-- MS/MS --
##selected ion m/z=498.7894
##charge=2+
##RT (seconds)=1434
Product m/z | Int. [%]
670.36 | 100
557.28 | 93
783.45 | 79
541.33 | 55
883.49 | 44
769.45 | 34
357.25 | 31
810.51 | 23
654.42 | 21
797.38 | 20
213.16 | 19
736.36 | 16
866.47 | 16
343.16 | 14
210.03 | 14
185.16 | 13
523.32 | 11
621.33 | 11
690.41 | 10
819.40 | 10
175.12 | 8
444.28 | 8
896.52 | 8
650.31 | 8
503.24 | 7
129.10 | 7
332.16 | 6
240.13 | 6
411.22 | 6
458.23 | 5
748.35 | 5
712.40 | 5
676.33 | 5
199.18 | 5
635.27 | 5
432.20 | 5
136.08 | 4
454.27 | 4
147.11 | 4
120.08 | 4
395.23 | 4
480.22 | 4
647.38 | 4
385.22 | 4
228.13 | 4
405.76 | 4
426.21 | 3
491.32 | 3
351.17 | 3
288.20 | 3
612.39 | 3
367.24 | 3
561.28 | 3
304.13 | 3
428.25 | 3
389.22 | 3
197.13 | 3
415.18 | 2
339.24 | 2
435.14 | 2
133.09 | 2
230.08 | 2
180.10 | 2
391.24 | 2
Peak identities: y1 +K 147.11 | y3 +PI 357.25 | y4 +S 444.28 | y5 +P 541.33 | y6 +L 654.42 | y7 +D 769.45 | y8 +N 883.49 | b2 +LN 228.13 | b3 +D 343.16 | y1-H2O 129.10 | y3-H2O 339.24 | y5-H2O 523.32 | y8-NH3 866.47 | int LPSP 395.23
Ranked matches:
* LNDLPSPIK - secure
Molecular formula: C45H77N11O14 | Explained intensity: 31% | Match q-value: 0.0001 | From protein: Hydroxyproline-rich cell wall protein (CHLRE_16g693500v5, A0A2K3CSG2) | Protein's organism: Chlamydomonas reinhardtii

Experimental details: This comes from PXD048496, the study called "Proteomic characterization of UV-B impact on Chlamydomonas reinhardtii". Sample from Chlamydomonas reinhardtii. Recorded for this sample: material: cells, membrane-enriched pellet; treatment: UV-B; time: 16 h; medium: High Salt Medium. Digestion was done with trypsin. Instrument: Q Exactive HF.